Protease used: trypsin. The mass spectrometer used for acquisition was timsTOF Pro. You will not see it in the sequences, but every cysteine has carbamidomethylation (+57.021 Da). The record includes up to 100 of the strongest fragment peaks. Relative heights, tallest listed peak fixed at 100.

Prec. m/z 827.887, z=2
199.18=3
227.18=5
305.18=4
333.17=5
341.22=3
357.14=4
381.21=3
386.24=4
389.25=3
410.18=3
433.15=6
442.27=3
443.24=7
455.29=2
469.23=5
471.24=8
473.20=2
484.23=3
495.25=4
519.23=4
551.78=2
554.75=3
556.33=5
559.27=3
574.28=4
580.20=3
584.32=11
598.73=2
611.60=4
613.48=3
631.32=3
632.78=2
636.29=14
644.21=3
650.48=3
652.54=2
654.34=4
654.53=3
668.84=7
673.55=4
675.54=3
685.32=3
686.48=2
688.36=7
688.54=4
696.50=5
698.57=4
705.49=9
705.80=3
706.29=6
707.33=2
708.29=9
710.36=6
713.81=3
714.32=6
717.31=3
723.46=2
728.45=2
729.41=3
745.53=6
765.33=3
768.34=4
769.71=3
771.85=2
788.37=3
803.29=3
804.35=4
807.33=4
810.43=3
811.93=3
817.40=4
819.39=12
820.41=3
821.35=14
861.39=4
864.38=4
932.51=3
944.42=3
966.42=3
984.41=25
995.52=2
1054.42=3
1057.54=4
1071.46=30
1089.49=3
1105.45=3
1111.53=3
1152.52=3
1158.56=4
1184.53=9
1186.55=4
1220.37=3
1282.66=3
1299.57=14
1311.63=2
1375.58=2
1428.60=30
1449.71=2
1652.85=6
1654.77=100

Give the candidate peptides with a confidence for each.
LLEDLSYNASDETGK (0.99)

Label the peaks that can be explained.
1654.77: p | 1428.60: y13 | 1071.46: y10 | 984.41: y9 | 636.29: y6 | 821.35: y8 | 1299.57: y12 | 819.39: p-17(2+) | 584.32: b5 | 1184.53: y11 | 471.24: b4 | 443.24: a4 | 433.15: int SDET | 706.29: y13-17(2+) | 556.33: a5 | 305.18: y3 | 804.35: y8-17 | 705.80: y13-18(2+) | 966.42: y9-18 | 1089.49: b10-17 | 1054.42: y10-17 | 707.33: y7

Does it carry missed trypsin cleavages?
No missed cleavages.

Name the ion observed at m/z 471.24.
Peak m/z 471.24 -> b4: the first 4 residues (LLED), charge 1+.

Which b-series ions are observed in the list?
b4 and b5.